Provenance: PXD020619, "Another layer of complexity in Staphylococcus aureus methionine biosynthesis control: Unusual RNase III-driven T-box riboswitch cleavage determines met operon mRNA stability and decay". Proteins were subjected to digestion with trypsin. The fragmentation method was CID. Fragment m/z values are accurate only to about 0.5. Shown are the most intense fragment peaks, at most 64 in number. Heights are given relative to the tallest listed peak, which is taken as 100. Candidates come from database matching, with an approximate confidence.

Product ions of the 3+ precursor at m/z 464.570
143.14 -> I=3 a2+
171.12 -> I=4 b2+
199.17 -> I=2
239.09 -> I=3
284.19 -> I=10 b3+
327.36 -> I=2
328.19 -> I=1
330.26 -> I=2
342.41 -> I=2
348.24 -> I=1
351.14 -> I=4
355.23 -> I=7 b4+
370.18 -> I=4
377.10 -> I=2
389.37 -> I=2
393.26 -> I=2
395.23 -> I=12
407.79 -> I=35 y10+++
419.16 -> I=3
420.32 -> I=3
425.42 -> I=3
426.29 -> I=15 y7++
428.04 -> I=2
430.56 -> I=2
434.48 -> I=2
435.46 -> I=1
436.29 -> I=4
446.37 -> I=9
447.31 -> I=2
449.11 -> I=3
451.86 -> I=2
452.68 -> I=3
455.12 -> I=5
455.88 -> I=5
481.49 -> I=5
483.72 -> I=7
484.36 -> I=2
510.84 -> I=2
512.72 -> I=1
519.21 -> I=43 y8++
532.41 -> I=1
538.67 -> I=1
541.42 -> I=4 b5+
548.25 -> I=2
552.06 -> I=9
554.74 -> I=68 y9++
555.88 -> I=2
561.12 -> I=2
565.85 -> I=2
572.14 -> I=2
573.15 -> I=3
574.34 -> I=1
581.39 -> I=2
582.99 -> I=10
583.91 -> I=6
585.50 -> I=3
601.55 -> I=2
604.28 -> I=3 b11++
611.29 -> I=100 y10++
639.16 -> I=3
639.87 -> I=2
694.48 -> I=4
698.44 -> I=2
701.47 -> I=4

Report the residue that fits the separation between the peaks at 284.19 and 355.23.
Subtraction gives 71.04, which matches the residue mass of alanine (A) (71.04).

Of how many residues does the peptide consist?
It has 12 residues.

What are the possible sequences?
{"GIIAWGDDEHLR[+10.0083]": "99%"}